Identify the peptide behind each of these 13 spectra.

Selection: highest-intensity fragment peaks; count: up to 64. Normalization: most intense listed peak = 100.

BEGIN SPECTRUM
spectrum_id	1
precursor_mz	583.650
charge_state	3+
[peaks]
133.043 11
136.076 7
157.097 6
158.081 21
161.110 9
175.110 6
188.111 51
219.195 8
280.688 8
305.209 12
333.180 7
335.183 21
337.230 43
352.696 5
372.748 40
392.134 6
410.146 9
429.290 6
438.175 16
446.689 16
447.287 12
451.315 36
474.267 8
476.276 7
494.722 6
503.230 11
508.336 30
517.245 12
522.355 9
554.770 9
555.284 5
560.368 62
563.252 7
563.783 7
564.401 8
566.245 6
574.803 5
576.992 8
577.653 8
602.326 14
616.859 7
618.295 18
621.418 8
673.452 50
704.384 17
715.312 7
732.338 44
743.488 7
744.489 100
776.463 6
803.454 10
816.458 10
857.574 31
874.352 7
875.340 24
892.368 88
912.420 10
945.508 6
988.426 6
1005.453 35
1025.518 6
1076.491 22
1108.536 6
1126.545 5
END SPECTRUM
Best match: (+304.21)-AALLAIC(+57.02)NTNNNR (confidence 0.99)
Formula: C65[13C]7H125N24[15N]O23S | Organism: Phaeodactylum tricornutum | Measured neutral mass: 1747.928 Da
Peaks accounted for: 744.489 -> b5, 892.368 -> y7, 560.368 -> b3, 673.452 -> b4, 732.338 -> y6, 1005.453 -> y8, 857.574 -> b6, 875.340 -> y7-NH3, 1076.491 -> y9, 618.295 -> y5, 438.175 -> y7-NH3^2, 446.689 -> y7^2, 447.287 -> b2, 517.245 -> y4, 133.043 -> immonium C(cam), 503.230 -> y8^2, 577.653 -> precursor-H2O^3, 874.352 -> y7-H2O, 715.312 -> y6-NH3, 494.722 -> y8-NH3^2, 988.426 -> y8-NH3

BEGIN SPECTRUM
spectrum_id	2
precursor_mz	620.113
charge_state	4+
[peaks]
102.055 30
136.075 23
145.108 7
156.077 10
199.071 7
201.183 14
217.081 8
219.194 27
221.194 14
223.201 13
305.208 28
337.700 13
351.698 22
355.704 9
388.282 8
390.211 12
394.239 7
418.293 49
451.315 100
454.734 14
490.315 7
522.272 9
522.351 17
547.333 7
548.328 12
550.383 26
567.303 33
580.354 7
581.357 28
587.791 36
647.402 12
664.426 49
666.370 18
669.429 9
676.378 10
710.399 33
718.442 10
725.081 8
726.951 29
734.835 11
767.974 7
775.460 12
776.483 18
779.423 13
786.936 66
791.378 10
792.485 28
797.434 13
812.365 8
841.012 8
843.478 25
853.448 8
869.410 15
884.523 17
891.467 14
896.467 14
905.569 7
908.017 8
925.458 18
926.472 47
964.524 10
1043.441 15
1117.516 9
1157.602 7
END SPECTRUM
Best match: (+304.21)-LYESEVDK(+304.21)IQNVK(+304.21) (confidence 0.99)
Formula: C90[13C]21H185N26[15N]3O33 | Organism: Phaeodactylum tricornutum | Measured neutral mass: 2476.423 Da
Peaks accounted for: 451.315 -> y1, 786.936 -> b8^2, 418.293 -> b1, 664.426 -> y3, 926.472 -> b5, 710.399 -> b3, 102.055 -> immonium E, 726.951 -> y7^2, 792.485 -> y4, 581.357 -> b2, 550.383 -> y2, 843.478 -> b9^2, 136.075 -> immonium Y, 776.483 -> y8^2, 884.523 -> y10^2, 797.434 -> b4, 779.423 -> b4-H2O, 548.328 -> internal DK(+304.21), 775.460 -> y4-NH3, 647.402 -> y3-NH3, 718.442 -> y7-NH3^2, 964.524 -> b11^2, 669.429 -> y6^2, 841.012 -> y9^2, 217.081 -> internal ES, 905.569 -> y5, 199.071 -> internal ES-H2O, 767.974 -> y8-NH3^2

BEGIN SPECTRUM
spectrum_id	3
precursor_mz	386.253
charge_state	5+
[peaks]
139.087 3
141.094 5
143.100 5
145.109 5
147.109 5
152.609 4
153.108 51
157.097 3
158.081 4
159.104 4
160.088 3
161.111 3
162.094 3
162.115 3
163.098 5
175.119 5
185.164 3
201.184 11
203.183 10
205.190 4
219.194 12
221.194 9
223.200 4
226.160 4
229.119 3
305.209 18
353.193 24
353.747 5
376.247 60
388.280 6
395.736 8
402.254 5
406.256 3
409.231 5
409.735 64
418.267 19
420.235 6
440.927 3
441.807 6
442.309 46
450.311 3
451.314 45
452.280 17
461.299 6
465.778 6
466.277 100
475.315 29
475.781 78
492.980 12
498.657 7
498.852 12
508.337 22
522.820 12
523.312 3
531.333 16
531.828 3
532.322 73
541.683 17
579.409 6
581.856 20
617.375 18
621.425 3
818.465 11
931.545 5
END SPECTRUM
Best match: (+304.21)-RDELLLK(+304.21)K(+304.21) (confidence 0.90)
Formula: C66[13C]21H155N22[15N]3O22 | Organism: Phaeodactylum tricornutum | Measured neutral mass: 1926.229 Da
Peaks accounted for: 466.277 -> b5^2, 409.735 -> b4^2, 442.309 -> y2^2, 451.314 -> y1, 353.193 -> b3^2, 305.209 -> cleaved tag, 498.852 -> y3^2, 522.820 -> b6^2, 492.980 -> b7^3, 818.465 -> b4, 931.545 -> b5, 226.160 -> y1^2

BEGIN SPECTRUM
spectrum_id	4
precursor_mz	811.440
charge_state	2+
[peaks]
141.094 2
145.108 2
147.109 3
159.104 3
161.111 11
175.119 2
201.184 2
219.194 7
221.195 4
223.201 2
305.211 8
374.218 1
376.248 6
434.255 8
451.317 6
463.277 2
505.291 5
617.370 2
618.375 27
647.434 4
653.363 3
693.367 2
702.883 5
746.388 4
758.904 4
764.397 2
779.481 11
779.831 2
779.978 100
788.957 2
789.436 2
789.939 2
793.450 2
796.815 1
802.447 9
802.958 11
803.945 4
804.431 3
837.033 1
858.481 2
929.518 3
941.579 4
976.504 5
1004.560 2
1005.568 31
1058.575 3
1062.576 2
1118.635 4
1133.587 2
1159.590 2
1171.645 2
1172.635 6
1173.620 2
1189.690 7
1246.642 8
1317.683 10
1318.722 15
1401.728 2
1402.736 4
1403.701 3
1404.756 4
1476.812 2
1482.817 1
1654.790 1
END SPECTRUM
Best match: (+304.21)-ASTEAANIAVQSR (confidence 0.90)
Formula: C60[13C]7H116N21[15N]O24 | Organism: Phaeodactylum tricornutum | Measured neutral mass: 1620.865 Da
Peaks accounted for: 802.447 -> precursor-H2O^2, 1246.642 -> y12, 305.211 -> cleaved tag, 376.248 -> b1, 746.388 -> b5-H2O, 1058.575 -> y10, 929.518 -> y9, 693.367 -> b4, 1062.576 -> b8, 858.481 -> y8, 463.277 -> b2, 175.119 -> y1, 764.397 -> b5, 1159.590 -> y11

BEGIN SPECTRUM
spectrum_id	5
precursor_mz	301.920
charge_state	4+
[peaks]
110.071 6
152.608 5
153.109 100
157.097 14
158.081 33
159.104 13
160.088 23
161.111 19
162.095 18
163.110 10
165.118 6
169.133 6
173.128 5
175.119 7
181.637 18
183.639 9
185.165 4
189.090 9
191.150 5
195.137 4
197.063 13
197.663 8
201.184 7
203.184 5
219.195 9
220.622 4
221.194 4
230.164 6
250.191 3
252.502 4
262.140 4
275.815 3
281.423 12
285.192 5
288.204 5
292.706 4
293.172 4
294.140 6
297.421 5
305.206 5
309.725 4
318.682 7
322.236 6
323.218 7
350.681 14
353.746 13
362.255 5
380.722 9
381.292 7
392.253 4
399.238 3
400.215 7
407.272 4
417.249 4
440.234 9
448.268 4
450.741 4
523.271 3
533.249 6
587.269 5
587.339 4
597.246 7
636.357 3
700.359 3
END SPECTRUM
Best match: (+304.21)-TVIM(+15.99)HGAR (confidence 0.90)
Formula: C44[13C]7H89N16[15N]O14S | Measured neutral mass: 1203.651 Da
Peaks accounted for: 350.681 -> y6^2, 440.234 -> y4, 175.119 -> y1, 318.682 -> y6-CH4SO^2, 400.215 -> y7^2, 110.071 -> immonium H, 294.140 -> y5^2, 297.421 -> precursor-H2O^4, 587.269 -> y5, 262.140 -> y5-CH4SO^2, 220.622 -> y4^2, 636.357 -> y6-CH4SO, 700.359 -> y6, 523.271 -> y5-CH4SO

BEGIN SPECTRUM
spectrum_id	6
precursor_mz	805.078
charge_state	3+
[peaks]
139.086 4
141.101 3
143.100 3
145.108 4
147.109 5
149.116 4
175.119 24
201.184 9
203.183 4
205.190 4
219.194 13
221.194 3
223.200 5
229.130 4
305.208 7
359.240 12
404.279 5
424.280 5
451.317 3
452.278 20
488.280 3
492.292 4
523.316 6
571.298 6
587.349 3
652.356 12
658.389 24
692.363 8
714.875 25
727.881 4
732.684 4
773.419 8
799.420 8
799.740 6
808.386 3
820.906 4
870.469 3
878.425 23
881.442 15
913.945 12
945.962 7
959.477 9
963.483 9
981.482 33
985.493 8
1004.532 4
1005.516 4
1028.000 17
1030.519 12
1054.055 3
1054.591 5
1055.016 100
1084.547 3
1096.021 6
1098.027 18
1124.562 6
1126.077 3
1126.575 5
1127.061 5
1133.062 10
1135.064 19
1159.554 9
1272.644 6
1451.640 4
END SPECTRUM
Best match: (+304.21)-FAEFADRIEAGEDAVEIAR (confidence 0.99)
Formula: C99[13C]7H165N28[15N]O35 | Organism: Phaeodactylum tricornutum | Measured neutral mass: 2412.212 Da
Peaks accounted for: 981.482 -> y18^2, 714.875 -> y13^2, 658.389 -> y6, 175.119 -> y1, 878.425 -> b13^2, 452.278 -> b1, 1028.000 -> b16^2, 881.442 -> y16^2, 652.356 -> b3, 1030.519 -> y10, 913.945 -> b14^2, 359.240 -> y3, 959.477 -> y9, 963.483 -> b15^2, 1159.554 -> y11, 692.363 -> b9^2, 985.493 -> b6, 799.420 -> b4, 773.419 -> y7, 945.962 -> y17^2, 571.298 -> b7^2, 1124.562 -> b7-NH3, 523.316 -> b2, 1272.644 -> y12, 424.280 -> a1, 727.881 -> b10^2, 229.130 -> y2-NH3, 820.906 -> b12^2, 870.469 -> b5, 1084.547 -> b17^2, 488.280 -> y4, 587.349 -> y5

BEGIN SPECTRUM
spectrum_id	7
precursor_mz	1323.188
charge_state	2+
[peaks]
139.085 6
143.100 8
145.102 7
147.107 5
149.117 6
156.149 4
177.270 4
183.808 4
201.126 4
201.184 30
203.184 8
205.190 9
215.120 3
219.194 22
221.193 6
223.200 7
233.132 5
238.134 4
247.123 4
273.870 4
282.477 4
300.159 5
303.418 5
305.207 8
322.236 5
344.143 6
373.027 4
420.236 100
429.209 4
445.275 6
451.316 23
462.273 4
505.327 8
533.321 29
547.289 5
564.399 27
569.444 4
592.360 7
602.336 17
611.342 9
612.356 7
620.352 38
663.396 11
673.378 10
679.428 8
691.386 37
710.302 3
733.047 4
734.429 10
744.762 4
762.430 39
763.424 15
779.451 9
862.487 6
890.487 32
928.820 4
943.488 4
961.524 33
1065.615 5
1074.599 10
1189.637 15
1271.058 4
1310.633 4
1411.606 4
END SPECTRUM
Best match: (+304.21)-DLSAAQAIDFDEGTVEDLK(+304.21) (confidence 0.99)
Formula: C101[13C]14H185N27[15N]2O41 | Organism: Phaeodactylum tricornutum | Measured neutral mass: 2644.361 Da
Peaks accounted for: 420.236 -> b1, 762.430 -> b5, 620.352 -> b3, 691.386 -> b4, 961.524 -> b7, 890.487 -> b6, 533.321 -> b2, 564.399 -> y2, 451.316 -> y1, 602.336 -> b3-H2O, 1189.637 -> b9, 663.396 -> a4, 734.429 -> a5, 673.378 -> b4-H2O, 1074.599 -> b8, 679.428 -> y3, 505.327 -> a2, 592.360 -> a3, 862.487 -> a6, 344.143 -> internal VED, 1065.615 -> y7

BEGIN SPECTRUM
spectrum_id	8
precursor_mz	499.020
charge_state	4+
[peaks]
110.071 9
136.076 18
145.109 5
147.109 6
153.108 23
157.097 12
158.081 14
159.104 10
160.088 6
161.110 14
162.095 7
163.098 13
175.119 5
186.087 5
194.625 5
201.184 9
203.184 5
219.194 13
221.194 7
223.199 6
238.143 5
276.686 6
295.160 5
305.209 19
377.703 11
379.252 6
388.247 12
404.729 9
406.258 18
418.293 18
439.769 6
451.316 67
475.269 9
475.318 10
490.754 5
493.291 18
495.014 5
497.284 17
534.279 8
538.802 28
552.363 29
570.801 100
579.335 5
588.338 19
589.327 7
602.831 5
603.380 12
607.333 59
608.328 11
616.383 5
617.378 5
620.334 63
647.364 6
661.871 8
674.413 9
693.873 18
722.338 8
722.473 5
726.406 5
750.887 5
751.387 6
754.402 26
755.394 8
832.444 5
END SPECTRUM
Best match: (+304.21)-TSNFVM(+15.99)DRDGVK(+304.21) (confidence 0.99)
Formula: C71[13C]14H141N23[15N]2O27S | Measured neutral mass: 1992.051 Da
Peaks accounted for: 570.801 -> y7^2, 451.316 -> y1, 620.334 -> y8^2, 607.333 -> b3, 538.802 -> y7-CH4SO^2, 754.402 -> b4, 305.209 -> cleaved tag, 588.338 -> y8-CH4SO^2, 406.258 -> b1, 493.291 -> b2, 693.873 -> y9^2, 497.284 -> y6^2, 157.097 -> internal GV, 722.338 -> b10^2, 661.871 -> y9-CH4SO^2, 589.327 -> b3-H2O, 751.387 -> y10^2 13C, 439.769 -> y5^2, 579.335 -> a3, 750.887 -> y10^2, 726.406 -> a4

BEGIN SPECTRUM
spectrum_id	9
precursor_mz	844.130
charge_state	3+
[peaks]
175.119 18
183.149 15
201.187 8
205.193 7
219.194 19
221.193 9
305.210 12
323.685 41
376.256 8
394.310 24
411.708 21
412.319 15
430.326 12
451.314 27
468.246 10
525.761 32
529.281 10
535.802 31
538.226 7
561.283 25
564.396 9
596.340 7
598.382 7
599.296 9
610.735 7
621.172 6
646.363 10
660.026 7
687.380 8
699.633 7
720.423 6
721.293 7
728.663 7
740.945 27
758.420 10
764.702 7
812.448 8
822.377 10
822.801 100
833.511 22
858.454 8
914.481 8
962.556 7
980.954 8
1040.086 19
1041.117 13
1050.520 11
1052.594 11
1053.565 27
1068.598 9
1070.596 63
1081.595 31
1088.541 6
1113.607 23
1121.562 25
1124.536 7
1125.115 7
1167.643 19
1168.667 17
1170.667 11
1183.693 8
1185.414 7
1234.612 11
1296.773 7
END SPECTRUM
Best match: (+304.21)-M(+15.99)GAGNALDALLLPLVDESVRR (confidence 0.90)
Formula: C102[13C]7H188N31[15N]O34S | Measured neutral mass: 2529.368 Da
Peaks accounted for: 822.801 -> precursor-CH4SO^3, 1070.596 -> y9, 323.685 -> y5^2, 535.802 -> y9^2, 740.945 -> y13^2, 1053.565 -> y9-NH3, 1121.562 -> b9, 1040.086 -> y20^2, 175.119 -> y1, 1052.594 -> y9-H2O, 1050.520 -> b8, 646.363 -> y5, 1296.773 -> y11

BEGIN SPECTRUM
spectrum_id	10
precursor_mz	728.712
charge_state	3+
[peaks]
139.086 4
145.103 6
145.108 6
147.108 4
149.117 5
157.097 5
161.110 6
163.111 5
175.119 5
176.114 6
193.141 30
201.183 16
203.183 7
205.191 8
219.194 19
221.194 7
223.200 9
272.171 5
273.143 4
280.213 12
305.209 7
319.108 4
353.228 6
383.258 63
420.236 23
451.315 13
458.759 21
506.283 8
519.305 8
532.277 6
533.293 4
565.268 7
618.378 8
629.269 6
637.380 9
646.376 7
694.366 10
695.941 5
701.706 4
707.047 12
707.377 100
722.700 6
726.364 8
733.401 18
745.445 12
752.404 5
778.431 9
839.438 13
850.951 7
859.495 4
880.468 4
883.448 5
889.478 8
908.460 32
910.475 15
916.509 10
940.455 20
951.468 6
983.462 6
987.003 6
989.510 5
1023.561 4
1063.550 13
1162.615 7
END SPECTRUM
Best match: (+304.21)-DVVDFQK(+304.21)DSYM(+15.99)GR (confidence 0.90)
Formula: C81[13C]14H150N24[15N]2O30S | Organism: Phaeodactylum tricornutum | Measured neutral mass: 2183.114 Da
Peaks accounted for: 707.377 -> precursor-CH4SO^3, 420.236 -> b1, 733.401 -> b4, 694.366 -> y9-CH4SO^2, 778.431 -> b8^2, 519.305 -> b2, 726.364 -> y9^2, 618.378 -> b3, 305.209 -> cleaved tag, 565.268 -> y5-CH4SO, 722.700 -> precursor-H2O^3, 629.269 -> y5, 175.119 -> y1, 880.468 -> b5

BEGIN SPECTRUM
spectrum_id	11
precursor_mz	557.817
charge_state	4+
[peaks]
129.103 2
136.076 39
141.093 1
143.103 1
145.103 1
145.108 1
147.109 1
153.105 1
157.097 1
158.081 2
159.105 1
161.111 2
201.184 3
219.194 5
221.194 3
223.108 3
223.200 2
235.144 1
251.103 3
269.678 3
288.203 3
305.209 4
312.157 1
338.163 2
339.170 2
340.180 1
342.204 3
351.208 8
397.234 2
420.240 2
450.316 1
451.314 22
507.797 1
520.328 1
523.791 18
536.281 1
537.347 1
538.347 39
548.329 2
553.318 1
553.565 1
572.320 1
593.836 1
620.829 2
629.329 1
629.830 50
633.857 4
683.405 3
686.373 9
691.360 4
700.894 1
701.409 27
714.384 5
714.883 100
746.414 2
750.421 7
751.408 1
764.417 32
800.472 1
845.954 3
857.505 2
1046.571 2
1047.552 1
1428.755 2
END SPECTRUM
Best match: (+304.21)-DILREDPDIGVYSK(+304.21) (confidence 0.99)
Formula: C85[13C]14H162N24[15N]2O31 | Organism: Phaeodactylum tricornutum | Measured neutral mass: 2227.239 Da
Peaks accounted for: 714.883 -> b10^2, 629.830 -> b8^2, 538.347 -> y2, 136.076 -> immonium Y, 764.417 -> b11^2, 701.409 -> y3, 451.314 -> y1, 523.791 -> b6^2, 686.373 -> b9^2, 351.208 -> y3^2, 305.209 -> cleaved tag, 223.108 -> internal YS-CO, 251.103 -> internal YS, 342.204 -> y3-H2O^2, 269.678 -> y2^2, 845.954 -> b12^2, 683.405 -> y3-H2O, 1428.755 -> b10, 420.240 -> b1, 857.505 -> y5, 1046.571 -> b6, 129.103 -> internal GV-CO, 620.829 -> b8-H2O^2, 800.472 -> y4, 553.318 -> precursor-H2O^4, 553.565 -> precursor-NH3^4, 572.320 -> b7^2, 157.097 -> internal GV

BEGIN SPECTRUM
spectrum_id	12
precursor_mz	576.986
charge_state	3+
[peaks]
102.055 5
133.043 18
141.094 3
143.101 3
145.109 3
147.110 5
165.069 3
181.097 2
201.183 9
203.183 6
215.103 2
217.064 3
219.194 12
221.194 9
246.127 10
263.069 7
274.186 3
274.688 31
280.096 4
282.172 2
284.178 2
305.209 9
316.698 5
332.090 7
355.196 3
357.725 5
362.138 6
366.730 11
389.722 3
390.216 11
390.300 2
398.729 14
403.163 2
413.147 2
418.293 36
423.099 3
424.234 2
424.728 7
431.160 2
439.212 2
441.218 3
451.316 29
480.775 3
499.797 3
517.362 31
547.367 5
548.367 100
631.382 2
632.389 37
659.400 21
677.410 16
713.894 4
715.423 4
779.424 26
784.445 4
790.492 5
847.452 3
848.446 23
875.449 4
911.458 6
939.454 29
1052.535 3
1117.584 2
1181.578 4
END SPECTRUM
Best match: (+304.21)-LVDM(+15.99)C(+57.02)IEPK(+304.21) (confidence 0.99)
Formula: C61[13C]14H129N17[15N]2O22S2 | Measured neutral mass: 1727.936 Da
Peaks accounted for: 548.367 -> y2, 632.389 -> b3, 418.293 -> b1, 274.688 -> y2^2, 517.362 -> b2, 451.316 -> y1, 939.454 -> b5, 779.424 -> b4, 659.400 -> y3-H2O, 133.043 -> immonium C(cam), 677.410 -> y3, 305.209 -> cleaved tag, 263.069 -> internal DM(+15.99), 911.458 -> a5, 362.138 -> internal VDM(+15.99), 102.055 -> immonium E, 790.492 -> y4, 715.423 -> b4-CH4SO, 1181.578 -> b7, 875.449 -> b5-CH4SO, 1052.535 -> b6, 423.099 -> internal DM(+15.99)C(+57.02), 390.300 -> a1, 1117.584 -> b7-CH4SO, 403.163 -> internal C(+57.02)IE, 215.103 -> internal VD

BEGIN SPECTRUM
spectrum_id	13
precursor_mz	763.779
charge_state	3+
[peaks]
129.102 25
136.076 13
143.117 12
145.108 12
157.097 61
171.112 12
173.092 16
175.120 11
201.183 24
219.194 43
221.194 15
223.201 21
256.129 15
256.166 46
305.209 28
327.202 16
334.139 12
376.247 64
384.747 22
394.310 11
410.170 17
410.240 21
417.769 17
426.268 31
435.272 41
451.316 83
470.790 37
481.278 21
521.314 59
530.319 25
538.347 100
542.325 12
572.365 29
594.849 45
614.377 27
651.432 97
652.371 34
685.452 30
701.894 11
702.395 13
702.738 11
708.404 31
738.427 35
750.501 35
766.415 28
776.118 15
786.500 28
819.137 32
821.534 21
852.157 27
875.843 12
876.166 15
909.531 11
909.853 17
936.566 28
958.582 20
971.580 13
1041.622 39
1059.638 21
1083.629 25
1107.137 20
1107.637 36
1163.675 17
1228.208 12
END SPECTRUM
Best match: (+304.21)-APVLTTATFFDAVLSK(+304.21) (confidence 0.99)
Formula: C93[13C]14H173N23[15N]2O29 | Organism: Phaeodactylum tricornutum | Measured neutral mass: 2288.315 Da
Peaks accounted for: 538.347 -> y2, 651.432 -> y3, 451.316 -> y1, 376.247 -> b1, 1041.622 -> b8-H2O, 750.501 -> y4, 685.452 -> b4, 572.365 -> b3, 936.566 -> y6, 305.209 -> cleaved tag, 786.500 -> b5, 1083.629 -> y7, 1059.638 -> b8, 821.534 -> y5, 958.582 -> b7, 410.170 -> internal FFD, 702.395 -> y10^2 13C, 334.139 -> internal FDA, 701.894 -> y10^2

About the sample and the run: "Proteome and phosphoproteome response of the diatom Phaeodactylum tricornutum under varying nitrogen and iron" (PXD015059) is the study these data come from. The sample material stems from Phaeodactylum tricornutum. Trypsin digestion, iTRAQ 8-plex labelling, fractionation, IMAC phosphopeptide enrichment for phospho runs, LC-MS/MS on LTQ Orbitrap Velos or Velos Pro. Proteins were proteolysed with trypsin. Mass spectrometer used: LTQ Orbitrap Velos.